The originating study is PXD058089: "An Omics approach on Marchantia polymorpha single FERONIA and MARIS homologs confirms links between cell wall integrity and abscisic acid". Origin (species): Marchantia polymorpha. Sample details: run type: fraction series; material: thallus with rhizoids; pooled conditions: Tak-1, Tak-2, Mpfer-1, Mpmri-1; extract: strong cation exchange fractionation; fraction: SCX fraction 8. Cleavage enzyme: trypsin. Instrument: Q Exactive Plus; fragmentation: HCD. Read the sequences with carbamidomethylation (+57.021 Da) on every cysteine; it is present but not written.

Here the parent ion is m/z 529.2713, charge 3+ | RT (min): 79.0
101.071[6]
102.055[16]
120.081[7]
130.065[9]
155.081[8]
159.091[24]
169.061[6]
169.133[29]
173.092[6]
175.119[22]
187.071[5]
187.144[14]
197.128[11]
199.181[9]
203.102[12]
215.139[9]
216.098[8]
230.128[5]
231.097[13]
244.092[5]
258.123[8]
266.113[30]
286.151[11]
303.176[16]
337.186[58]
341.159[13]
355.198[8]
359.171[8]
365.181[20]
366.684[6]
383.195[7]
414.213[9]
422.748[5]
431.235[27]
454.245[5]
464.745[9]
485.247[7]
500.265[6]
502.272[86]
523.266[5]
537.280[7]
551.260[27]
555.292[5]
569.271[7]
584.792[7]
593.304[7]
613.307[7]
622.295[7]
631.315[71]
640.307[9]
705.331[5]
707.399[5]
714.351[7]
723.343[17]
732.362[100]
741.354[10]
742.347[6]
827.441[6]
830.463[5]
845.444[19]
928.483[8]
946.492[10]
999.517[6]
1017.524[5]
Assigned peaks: y1 at 175.119, y2 at 303.176, y3 at 431.235, y4 at 502.272, y5 at 631.315, y6 at 732.362, y6²⁺ at 366.684, y7 at 845.444, y8 at 946.492, y9 at 1017.524, b2 at 187.071, b4 at 383.195, b5 at 569.271, b6 at 640.307, b7 at 741.354, y2-NH3 at 286.151, y4-NH3 at 485.247, y5-H2O at 613.307, y6-H2O at 714.351, y7-H2O at 827.441, y8-H2O at 928.483, y8-H2O²⁺ at 464.745, y9-H2O at 999.517, y9-H2O²⁺ at 500.265, y10-H2O²⁺ at 593.304, b2-H2O at 169.061, b3-H2O at 266.113, b4-H2O at 365.181, b5-H2O at 551.260, b6-H2O at 622.295, b7-H2O at 723.343, a1 at 102.055, a4 at 355.198, prec-H2O³⁺ at 523.266, int GP at 155.081, int PV-CO at 169.133, int AT at 173.092, int TL-CO at 187.144, int PV at 197.128, int TE-CO at 203.102, int TL at 215.139, int WA-CO at 230.128, int TE at 231.097, int WA at 258.123, int WAT-H2O at 341.159, int WAT at 359.171, int PVWA at 454.245, int PVWAT at 555.292, imm Q at 101.071, imm W at 159.091
Proposed peptide: EGPVWATLTEAQQR (confidence 99%)
Calculated monoisotopic mass: 1584.7896 Da
Share of listed intensity explained: 84%